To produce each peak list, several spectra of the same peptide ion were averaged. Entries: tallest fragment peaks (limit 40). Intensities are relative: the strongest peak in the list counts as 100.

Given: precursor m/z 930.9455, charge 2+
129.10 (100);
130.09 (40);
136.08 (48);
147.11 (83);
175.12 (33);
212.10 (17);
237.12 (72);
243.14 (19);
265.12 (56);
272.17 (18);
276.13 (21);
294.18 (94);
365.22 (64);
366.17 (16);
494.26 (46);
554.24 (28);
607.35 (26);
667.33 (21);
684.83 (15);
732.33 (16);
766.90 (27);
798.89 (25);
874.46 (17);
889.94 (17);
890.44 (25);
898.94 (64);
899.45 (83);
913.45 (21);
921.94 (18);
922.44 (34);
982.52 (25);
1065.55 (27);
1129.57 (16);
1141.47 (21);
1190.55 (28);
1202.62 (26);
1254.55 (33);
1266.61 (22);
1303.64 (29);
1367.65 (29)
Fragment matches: 147.11 y1 +K, 294.18 y2 +F, 365.22 y3 +A, 494.26 y4 +E, 607.35 y5 +I, 982.52 y8 +DFI, 1129.57 y9 +M[Oxidation], 1266.61 y10 +H, 798.89 y13^2 +TQT, 265.12 b2 +TY, 366.17 b3 +T, 732.33 b6 +QTH, 1141.47 b9 +M[Oxidation]DF, 1254.55 b10 +I, 1367.65 b11 +I, 129.10 y1-H2O, 130.09 y1-NH3, 1065.55 y9-CH4SO, 1202.62 y10-CH4SO, 766.90 y13-CH4SO^2, 1190.55 b10-CH4SO, 1303.64 b11-CH4SO, 237.12 a2, 898.94 prec-CH4SO^2, 921.94 prec-H2O^2, 922.44 prec-NH3^2, 243.14 internal-IE, 136.08 imm. Y, 899.45 prec-CH4SO^2 13C
Proposed peptides:
1. TYTQTHM[Oxidation]DFIIEAFK (99%)
Bonds covered: 11 of 14 | From protein: Tryptophanase (tnaA, P0A853) | Species: Escherichia coli | Stretches of unproven order: T1-Y2, Q4-T5, D8-F9

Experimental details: This sample is of Escherichia coli origin. Fragmentation mode: HCD.